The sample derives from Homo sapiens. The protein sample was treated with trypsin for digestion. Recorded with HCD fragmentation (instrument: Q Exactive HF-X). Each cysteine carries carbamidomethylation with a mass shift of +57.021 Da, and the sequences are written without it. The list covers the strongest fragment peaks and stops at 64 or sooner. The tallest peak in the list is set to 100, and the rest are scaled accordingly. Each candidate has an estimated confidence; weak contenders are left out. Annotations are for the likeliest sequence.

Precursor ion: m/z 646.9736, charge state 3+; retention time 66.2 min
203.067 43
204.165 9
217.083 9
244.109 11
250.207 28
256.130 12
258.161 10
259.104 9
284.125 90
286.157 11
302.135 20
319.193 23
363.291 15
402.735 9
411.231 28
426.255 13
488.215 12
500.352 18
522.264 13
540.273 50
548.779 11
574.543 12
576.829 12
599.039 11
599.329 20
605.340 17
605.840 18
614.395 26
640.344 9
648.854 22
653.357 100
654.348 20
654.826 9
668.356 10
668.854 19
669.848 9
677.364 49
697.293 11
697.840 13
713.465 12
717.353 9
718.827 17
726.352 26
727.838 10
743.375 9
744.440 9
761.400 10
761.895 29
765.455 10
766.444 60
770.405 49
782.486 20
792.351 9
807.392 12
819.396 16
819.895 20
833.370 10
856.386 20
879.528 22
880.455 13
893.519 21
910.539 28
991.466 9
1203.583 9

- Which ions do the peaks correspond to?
  250.207 y2+ | 363.291 y3+ | 500.352 y4+ | 614.395 y5+ | 713.465 y6+ | 880.455 y7+ | 697.840 y13++ | 726.352 y14++ | 819.396 y15++ | 203.067 b2+ | 302.135 b3+ | 488.215 b4+ | 782.486 y7-H3PO4+ | 910.539 y8-H3PO4+ | 576.829 y11-H3PO4++ | 605.340 y12-H3PO4++ | 648.854 y13-H3PO4++ | 677.364 y14-H3PO4++ | 717.353 y14-H2O++ | 770.405 y15-H3PO4++ | 284.125 b3-H2O+ | 244.109 int(WG) | 258.161 int(VW-CO) | 259.104 int(GSGG) | 286.157 int(VW) | 605.840 y12-H3PO4++ isotope | 819.895 y15++ isotope

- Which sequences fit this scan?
  DSVWGSGGGQQS[Phospho]VNHLVK[Label:2H(4)]
Confidence: almost certain, 99%

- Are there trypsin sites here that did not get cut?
  None present.

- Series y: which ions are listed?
  y2, y3, y4, y5, y6, y7, y13, y14 and y15.